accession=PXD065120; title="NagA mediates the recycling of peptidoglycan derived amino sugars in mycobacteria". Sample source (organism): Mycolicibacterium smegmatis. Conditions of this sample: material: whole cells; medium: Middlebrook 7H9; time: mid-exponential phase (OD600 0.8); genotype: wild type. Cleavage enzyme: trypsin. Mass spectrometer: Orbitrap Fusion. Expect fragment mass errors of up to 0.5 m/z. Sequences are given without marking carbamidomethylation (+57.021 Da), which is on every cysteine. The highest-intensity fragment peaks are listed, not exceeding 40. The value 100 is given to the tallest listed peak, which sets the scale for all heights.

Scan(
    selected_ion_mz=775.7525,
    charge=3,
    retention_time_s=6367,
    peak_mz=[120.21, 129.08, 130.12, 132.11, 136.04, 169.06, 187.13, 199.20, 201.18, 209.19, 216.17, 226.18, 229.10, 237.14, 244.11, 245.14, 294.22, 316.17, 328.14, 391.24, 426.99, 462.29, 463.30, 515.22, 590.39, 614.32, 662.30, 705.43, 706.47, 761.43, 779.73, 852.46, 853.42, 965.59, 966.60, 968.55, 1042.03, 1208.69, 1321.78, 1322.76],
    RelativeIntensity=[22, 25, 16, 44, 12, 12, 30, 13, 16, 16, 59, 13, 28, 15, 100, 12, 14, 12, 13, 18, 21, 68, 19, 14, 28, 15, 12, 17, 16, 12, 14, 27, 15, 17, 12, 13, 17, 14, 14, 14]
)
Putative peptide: GWFYTLHVLATALFDKPAFK
Assignment confidence: 0.99
Modifications: none
Share of listed intensity explained: 66%
Bonds covered: 12 of 19
Residues the ladder does not order: G1-W2, Y4-T5, H7-V8, A10-A12, P17-A18, F19-K20
What each peak is: 120.21 -> F immonium; 129.08 -> y_1-H2O; 136.04 -> Y immonium; 216.17 -> a_2; 226.18 -> b_2-H2O; 244.11 -> b_2; 294.22 -> y_2; 328.14 -> b_5++; 391.24 -> b_3; 426.99 -> y_7++; 462.29 -> y_4; 463.30 -> y_4 iso1; 590.39 -> y_5; 705.43 -> y_6; 779.73 -> y_14++; 852.46 -> y_7; 853.42 -> y_7 iso1; 965.59 -> y_8; 966.60 -> y_8 iso1; 1042.03 -> y_18++; 1208.69 -> y_11; 1321.78 -> y_12; 1322.76 -> y_12 iso1